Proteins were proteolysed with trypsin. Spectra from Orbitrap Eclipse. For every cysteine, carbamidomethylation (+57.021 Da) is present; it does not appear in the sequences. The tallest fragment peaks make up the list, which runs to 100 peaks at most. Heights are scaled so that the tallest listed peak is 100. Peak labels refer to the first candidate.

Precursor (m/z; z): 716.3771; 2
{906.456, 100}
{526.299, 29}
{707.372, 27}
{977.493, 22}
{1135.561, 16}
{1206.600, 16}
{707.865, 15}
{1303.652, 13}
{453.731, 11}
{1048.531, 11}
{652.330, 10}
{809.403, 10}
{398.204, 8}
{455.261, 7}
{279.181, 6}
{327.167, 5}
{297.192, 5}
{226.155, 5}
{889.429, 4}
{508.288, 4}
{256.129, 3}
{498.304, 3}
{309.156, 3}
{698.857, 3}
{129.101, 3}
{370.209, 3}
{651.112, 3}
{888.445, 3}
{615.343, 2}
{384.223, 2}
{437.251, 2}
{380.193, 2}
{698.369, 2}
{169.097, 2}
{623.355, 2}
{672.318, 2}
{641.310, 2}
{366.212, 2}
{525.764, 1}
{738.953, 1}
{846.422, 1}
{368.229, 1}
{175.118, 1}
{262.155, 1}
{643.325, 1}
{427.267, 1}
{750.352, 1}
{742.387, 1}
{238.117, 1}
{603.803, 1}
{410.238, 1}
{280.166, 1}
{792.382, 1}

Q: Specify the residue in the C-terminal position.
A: R, arginine.

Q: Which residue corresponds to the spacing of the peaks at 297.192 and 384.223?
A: Observed 87.031, residue mass 87.032, matched to serine (S).

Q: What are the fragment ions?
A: 169.097 is int PA, 175.118 is y1, 226.155 is b2, 238.117 is int PAS-H2O, 256.129 is int PAS, 279.181 is b3-H2O, 280.166 is b3-NH3, 297.192 is b3, 327.167 is int PASA, 366.212 is b4-H2O, 384.223 is b4, 398.204 is int PASAA, 427.267 is a5, 437.251 is b5-H2O, 453.731 is y9(2+), 455.261 is b5, 498.304 is a6, 508.288 is b6-H2O, 526.299 is b6, 603.803 is y13(2+), 623.355 is b7, 641.310 is y6, 643.325 is y14-H2O(2+), 652.330 is y14(2+), 707.372 is p-H2O(2+), 707.865 is p-NH3(2+), 792.382 is y8-NH3, 809.403 is y8, 888.445 is y9-H2O, 889.429 is y9-NH3, 906.456 is y9, 977.493 is y10, 1048.531 is y11, 1135.561 is y12, 1206.600 is y13, 1303.652 is y14

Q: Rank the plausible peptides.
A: KPASAAPPAGTNHGR [very strong]

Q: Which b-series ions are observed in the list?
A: b2, b3, b4, b5, b6 and b7.

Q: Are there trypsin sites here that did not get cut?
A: No.

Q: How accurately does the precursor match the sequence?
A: A theoretical m/z of 716.3762 puts the error at +1.2 ppm.

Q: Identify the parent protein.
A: ATP synthase subunit beta (ATPB, A0A125YYY5), residues 69 to 83.